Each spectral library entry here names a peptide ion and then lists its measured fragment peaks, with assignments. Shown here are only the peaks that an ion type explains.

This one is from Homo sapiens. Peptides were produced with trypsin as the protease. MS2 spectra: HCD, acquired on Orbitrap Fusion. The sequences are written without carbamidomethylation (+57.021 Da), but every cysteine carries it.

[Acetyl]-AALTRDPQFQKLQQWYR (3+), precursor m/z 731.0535
{120.081, 81}(immonium F) {136.076, 88}(immonium Y) {159.092, 15}(immonium W) {175.119, 15}(y(1)) {257.125, 28}(internal-QQ) {399.224, 26}(b(4))
{404.193, 66}(internal-QFQ) {511.284, 14}(y(7)(2+)) {652.323, 21}(y(4)) {670.353, 100}(b(6)) {706.390, 14}(b(12)(2+)) {706.888, 18}(b(12)(2+) isotope)
{725.375, 17}(precursor-17(3+)) {725.712, 30}(precursor-17(3+) isotope) {761.402, 61}(y(11)(2+)) {761.904, 73}(b(13)-17(2+)) {780.378, 47}(y(5)) {893.464, 69}(y(6))
{895.465, 58}(b(8)) {947.493, 14}(y(14)(2+)) {1004.535, 14}(y(7)-17) {1021.560, 26}(y(7)) {1042.542, 19}(b(9)) {1149.618, 18}(y(8))
{1170.590, 23}(b(10))
Est. probability: 99%